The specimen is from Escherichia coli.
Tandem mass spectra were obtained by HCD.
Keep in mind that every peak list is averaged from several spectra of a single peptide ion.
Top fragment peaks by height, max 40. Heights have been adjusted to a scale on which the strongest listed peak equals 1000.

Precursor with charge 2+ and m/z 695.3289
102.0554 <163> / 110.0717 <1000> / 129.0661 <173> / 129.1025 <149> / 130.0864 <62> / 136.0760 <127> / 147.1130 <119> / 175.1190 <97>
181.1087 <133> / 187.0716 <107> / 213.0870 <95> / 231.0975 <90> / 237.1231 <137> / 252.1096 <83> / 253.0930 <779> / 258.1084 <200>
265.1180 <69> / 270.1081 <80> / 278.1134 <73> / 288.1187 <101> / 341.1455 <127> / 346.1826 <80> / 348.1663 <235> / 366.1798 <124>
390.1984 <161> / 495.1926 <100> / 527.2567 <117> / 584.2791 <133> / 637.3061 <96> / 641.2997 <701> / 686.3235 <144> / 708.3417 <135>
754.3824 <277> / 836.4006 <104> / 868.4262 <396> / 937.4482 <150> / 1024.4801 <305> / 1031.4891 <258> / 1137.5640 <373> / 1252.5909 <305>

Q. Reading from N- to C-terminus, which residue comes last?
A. It is arginine (R).

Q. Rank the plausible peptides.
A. HDLSTQAYQGGGR 0.99

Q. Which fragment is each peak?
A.
110.0717  H immonium
136.0760  Y immonium
175.1190  y1
253.0930  b2
346.1826  y4
348.1663  b3-18
366.1798  b3
637.3061  y6
686.3235  parent-18^2
708.3417  y7
836.4006  y8
937.4482  y9
1024.4801  y10
1137.5640  y11
1252.5909  y12

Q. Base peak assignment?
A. That peak, m/z 110.0717, is H immonium: the immonium ion of histidine.

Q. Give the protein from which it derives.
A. Thymidylate kinase (tmk, P0A720), residues 101 to 113.

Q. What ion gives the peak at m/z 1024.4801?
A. The annotation at m/z 1024.4801 is y10, which stands for the last 10 residues (STQAYQGGGR), charge 1+.